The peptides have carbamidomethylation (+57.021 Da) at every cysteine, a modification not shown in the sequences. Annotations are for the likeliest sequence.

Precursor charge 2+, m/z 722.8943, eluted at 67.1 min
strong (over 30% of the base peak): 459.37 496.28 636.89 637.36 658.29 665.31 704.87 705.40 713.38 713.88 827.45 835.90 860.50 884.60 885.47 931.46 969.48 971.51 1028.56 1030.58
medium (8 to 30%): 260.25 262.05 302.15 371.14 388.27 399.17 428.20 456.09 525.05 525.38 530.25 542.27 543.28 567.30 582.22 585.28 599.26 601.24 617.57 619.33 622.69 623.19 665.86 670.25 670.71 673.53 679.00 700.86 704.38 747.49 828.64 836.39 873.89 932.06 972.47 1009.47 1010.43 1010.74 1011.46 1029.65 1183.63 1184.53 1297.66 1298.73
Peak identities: 262.05 [y2]; 302.15 [b3]; 496.28 [b5-H2O]; 567.30 [b6-H2O]; 585.28 [b6]; 601.24 [y5-H2O]; 619.33 [y5]; 636.89 [y11²⁺]; 713.88 [precursor-H2O²⁺]; 747.49 [y6]; 860.50 [y7]; 931.46 [y8]; 1030.58 [y9]; 1183.63 [b11]; 1184.53 [b11 iso1]; 1298.73 [b12]
Interpretation: TAELVALKEVEDK
Confidence: 0.99
PTMs: none; Formula: C63H109N15O23; Species: Prymnesium parvum; Precursor neutral mass: 1443.774 Da

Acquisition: Sample organism: Prymnesium parvum. Sample conditions: strain: 12B1; material: lyophilized cell pellet; extract: tryptic peptides (urea/SDS lysate). The digesting enzyme was trypsin. Tandem mass spectra were obtained on Orbitrap Fusion by means of CID fragmentation. Fragment tolerance: 0.5 m/z.